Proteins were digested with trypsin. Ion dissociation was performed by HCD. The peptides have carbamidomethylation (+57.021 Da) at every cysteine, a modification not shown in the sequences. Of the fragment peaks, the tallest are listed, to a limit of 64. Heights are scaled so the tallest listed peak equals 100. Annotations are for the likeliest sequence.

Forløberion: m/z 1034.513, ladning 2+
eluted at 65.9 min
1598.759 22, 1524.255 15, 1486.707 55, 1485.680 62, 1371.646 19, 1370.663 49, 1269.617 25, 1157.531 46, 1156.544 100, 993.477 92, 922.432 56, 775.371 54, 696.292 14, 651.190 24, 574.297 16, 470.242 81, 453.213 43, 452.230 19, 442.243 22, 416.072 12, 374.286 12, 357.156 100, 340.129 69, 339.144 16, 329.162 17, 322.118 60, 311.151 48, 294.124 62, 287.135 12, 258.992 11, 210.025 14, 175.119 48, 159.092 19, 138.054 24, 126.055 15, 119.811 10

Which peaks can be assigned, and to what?
159.092 (immonium W) | 175.119 (y1+) | 287.135 (y2-NH3+) | 329.162 (a2+) | 339.144 (b2-H2O+) | 340.129 (b2-NH3+) | 357.156 (b2+) | 442.243 (a3+) | 452.230 (b3-H2O+) | 453.213 (b3-NH3+) | 470.242 (b3+) | 574.297 (y5+) | 775.371 (y7+) | 922.432 (y8+) | 993.477 (y9+) | 1156.544 (y10+) | 1269.617 (y11+) | 1370.663 (y12+) | 1485.680 (y13+) | 1598.759 (y14+)

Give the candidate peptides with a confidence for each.
(+42.01)-QWLIDTLYAFNSGNVER
Chance of being right: 0.99